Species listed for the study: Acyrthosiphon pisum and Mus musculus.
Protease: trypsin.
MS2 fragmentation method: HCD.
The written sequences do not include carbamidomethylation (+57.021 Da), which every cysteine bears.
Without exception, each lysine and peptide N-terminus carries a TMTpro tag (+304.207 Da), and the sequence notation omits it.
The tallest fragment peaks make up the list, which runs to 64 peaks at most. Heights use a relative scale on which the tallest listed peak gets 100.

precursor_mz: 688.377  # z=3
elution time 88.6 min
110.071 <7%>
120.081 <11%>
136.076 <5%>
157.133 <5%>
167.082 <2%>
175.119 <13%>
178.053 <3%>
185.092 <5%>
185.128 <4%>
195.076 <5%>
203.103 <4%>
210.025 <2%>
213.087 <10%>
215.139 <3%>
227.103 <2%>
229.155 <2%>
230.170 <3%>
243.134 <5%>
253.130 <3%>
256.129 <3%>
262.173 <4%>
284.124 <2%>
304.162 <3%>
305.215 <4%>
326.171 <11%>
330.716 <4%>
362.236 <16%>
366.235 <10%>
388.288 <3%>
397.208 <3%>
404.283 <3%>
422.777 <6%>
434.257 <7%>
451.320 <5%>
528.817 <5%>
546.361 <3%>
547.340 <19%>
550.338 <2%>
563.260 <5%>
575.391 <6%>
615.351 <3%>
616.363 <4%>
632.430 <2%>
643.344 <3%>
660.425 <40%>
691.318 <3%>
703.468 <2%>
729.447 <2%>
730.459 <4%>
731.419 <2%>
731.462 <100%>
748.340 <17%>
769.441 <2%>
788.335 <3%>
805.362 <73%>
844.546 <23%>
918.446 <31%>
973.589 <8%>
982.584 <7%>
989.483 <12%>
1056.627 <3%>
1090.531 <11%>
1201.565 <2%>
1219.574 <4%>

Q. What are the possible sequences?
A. {"ELLALETALGGQCVER": 0.99}

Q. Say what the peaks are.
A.
157.133	int LA-CO
175.119	y1
185.128	int LA
215.139	int LE-CO
243.134	int LE
304.162	y2
305.215	cleaved tag
434.257	b1
547.340	b2
563.260	y4
632.430	a3
660.425	b3
691.318	y5
703.468	a4
731.462	b4
748.340	y6
788.335	y7-NH3
805.362	y7
844.546	b5
918.446	y8
973.589	b6
989.483	y9
1056.627	b7-H2O
1090.531	y10
1201.565	y11-H2O
1219.574	y11

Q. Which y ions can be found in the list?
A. y1, y2, y4, y5, y6, y7, y8, y9, y10 and y11.

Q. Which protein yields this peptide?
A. Telethonin (Tcap, O70548, Mus musculus), residues 115 to 130; it is shared, with other genes numbering 1.

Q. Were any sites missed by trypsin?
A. Zero.